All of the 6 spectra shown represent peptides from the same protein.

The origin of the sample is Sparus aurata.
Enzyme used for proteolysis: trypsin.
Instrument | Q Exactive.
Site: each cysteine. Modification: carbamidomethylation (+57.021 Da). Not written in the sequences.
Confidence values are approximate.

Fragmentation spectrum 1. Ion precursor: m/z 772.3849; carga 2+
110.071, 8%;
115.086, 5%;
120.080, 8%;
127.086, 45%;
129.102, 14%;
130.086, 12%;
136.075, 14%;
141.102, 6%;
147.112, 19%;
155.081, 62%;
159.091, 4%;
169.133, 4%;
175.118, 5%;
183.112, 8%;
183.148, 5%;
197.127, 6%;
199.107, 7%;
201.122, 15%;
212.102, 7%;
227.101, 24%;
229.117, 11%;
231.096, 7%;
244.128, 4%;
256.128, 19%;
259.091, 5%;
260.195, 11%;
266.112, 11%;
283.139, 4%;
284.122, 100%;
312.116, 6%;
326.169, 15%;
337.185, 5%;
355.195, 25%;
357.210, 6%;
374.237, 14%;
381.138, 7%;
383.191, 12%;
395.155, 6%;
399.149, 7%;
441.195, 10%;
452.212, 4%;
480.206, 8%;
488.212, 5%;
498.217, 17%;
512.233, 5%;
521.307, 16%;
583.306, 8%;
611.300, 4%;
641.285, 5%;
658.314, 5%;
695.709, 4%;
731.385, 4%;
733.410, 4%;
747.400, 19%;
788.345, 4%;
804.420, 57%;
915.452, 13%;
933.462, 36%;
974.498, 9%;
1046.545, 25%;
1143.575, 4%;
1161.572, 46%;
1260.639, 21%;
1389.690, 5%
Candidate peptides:
#1 GPEVDIEGPEFNIK | high
Fragment matches:
147.11,y1
260.20,y2
374.24,y3
521.31,y4
747.40,y6
804.42,y7
933.46,y8
1046.55,y9
1161.57,y10
1260.64,y11
1389.69,y12
155.08,b2
284.12,b3
383.19,b4
498.22,b5
611.30,b6
129.10,y1-H2O
130.09,y1-NH3
357.21,y3-NH3
915.45,y8-H2O
266.11,b3-H2O
480.21,b5-H2O
127.09,a2
256.13,a3
355.20,a4
583.31,a6
199.11,internal PE-CO
201.12,internal EV-CO
227.10,internal PE
229.12,internal EV
326.17,internal PEV
441.20,internal PEVD
488.21,internal PEFN
120.08,F immonium

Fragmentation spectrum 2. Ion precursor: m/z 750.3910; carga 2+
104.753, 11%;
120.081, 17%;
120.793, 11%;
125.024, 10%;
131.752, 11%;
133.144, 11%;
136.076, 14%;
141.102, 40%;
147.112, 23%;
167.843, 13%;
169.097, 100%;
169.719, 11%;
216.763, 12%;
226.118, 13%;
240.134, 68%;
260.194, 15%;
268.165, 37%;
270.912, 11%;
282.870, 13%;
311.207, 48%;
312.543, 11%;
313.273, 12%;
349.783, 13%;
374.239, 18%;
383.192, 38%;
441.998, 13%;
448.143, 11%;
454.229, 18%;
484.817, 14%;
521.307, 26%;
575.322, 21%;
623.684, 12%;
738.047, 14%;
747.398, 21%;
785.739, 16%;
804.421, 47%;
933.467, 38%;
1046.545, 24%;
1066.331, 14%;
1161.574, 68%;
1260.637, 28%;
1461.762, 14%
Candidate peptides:
#1 APAVDIEGPEFNIK | high
Fragment matches:
147.11,y1
260.19,y2
374.24,y3
521.31,y4
747.40,y6
804.42,y7
933.47,y8
1046.55,y9
1161.57,y10
1260.64,y11
169.10,b2
240.13,b3
454.23,b5
141.10,a2
268.17,internal PAV
383.19,internal PAVD
120.08,F immonium

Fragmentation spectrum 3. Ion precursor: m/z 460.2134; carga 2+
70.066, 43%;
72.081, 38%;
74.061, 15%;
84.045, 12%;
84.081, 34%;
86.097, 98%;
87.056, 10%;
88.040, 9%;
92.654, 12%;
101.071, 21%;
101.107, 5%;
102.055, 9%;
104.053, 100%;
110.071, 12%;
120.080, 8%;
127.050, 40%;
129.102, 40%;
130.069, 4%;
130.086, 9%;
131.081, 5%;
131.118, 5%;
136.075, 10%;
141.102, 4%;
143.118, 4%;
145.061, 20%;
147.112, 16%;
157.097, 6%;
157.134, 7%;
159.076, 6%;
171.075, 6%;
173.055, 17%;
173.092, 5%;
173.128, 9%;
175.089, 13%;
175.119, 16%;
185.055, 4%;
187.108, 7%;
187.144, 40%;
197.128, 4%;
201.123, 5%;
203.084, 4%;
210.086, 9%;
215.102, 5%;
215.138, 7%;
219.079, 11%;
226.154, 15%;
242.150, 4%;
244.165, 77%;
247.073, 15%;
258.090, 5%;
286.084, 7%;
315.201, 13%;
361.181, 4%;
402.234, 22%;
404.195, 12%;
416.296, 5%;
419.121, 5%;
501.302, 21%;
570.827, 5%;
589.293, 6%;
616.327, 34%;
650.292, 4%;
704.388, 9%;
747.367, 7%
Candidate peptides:
#1 GDMDVSAPK | high
Fragment matches:
147.11,y1
244.17,y2
315.20,y3
402.23,y4
501.30,y5
616.33,y6
747.37,y7
173.06,b2
419.12,b4
129.10,y1-H2O
130.09,y1-NH3
226.15,y2-H2O
242.15,y5-H2O^2
286.08,b3-H2O
145.06,a2
131.08,internal SA-CO
159.08,internal SA
187.11,internal VS
215.10,internal DV
219.08,internal DM-CO
247.07,internal DM
70.07,P immonium
72.08,V immonium
84.08,K-NH3 immonium
88.04,D immonium
101.11,K immonium
104.05,M immonium

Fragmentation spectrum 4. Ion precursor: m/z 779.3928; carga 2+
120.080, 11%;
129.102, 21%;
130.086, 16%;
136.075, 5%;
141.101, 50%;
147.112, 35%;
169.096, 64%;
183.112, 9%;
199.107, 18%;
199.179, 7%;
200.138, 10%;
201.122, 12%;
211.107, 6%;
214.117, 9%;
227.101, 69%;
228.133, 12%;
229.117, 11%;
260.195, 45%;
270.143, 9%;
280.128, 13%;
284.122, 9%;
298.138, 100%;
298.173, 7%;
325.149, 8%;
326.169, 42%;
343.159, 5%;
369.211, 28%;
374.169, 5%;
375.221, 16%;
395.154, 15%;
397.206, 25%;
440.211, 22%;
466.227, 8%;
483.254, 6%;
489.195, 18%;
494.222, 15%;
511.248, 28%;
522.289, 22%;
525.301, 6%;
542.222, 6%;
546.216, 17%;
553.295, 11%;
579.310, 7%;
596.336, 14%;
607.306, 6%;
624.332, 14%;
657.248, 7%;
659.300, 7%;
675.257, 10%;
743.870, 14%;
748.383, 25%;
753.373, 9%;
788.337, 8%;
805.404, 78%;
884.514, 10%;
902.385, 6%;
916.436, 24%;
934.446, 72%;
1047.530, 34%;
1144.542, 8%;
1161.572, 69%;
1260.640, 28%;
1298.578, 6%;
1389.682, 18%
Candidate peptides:
#1 APEVNIEGPEFDIK | high
Fragment matches:
147.11,y1
260.20,y2
375.22,y3
522.29,y4
748.38,y6
805.40,y7
934.45,y8
1047.53,y9
1161.57,y10
1260.64,y11
1389.68,y12
743.87,y13^2
169.10,b2
298.14,b3
397.21,b4
511.25,b5
624.33,b6
753.37,b7
1298.58,b12
129.10,y1-H2O
130.09,y1-NH3
916.44,y8-H2O
1144.54,y10-NH3
280.13,b3-H2O
494.22,b5-NH3
607.31,b6-NH3
141.10,a2
270.14,a3
369.21,a4
483.25,a5
596.34,a6
199.11,internal PE-CO
200.14,internal NI-CO
201.12,internal EV-CO
211.11,internal EV-H2O
214.12,internal VN
227.10,internal PE
228.13,internal NI
229.12,internal EV
284.12,internal EGP
325.15,internal EVN-H2O
326.17,internal PEV
343.16,internal EVN
374.17,internal PEF
440.21,internal PEVN
489.20,internal PEFD
553.30,internal PEVNI
120.08,F immonium

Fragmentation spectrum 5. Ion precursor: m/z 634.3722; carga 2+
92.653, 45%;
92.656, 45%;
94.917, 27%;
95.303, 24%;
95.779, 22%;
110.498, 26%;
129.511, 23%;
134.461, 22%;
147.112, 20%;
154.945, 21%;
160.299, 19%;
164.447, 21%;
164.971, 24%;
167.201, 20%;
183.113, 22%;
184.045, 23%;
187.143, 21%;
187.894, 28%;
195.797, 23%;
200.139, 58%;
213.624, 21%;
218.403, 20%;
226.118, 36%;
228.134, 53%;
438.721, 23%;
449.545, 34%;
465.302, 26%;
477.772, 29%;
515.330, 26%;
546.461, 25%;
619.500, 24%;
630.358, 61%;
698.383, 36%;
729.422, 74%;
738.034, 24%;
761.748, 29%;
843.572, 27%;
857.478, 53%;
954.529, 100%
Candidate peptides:
#1 ISIPQVDLNLR | high
Fragment matches:
515.33,y4
630.36,y5
729.42,y6
857.48,y7
954.53,y8
477.77,y8^2
183.11,b2-H2O

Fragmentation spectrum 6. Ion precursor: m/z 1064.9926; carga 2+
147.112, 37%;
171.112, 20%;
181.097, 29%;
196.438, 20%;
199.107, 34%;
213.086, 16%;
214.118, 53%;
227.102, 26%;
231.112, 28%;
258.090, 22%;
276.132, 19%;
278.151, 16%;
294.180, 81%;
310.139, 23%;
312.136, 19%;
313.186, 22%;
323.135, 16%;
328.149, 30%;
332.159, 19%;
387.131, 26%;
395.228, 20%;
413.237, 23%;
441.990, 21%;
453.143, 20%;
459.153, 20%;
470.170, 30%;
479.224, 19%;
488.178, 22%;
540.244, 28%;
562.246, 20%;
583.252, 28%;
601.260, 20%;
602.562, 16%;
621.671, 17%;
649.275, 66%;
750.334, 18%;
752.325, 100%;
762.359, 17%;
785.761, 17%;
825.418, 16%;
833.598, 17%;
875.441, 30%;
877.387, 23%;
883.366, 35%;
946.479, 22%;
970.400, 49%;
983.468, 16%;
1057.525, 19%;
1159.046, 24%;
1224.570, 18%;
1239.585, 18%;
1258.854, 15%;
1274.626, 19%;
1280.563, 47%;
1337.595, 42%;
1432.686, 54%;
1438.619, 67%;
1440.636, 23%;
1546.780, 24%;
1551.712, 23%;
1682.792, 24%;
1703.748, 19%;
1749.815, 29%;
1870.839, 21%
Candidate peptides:
#1 FTMPTITGPNVSMPDMDFK | high
Fragment matches:
147.11,y1
294.18,y2
540.24,y4
752.33,y6
883.37,y7
970.40,y8
1280.56,y11
1337.60,y12
1438.62,y13
1551.71,y14
1749.82,y16
583.25,y10-H2O^2
231.11,b2-H2O
1703.75,b16-NH3
413.24,internal PTIT
459.15,internal PDMD

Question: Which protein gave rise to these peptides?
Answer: AHNAK nucleoprotein (AHNAK, A0A671VWS5).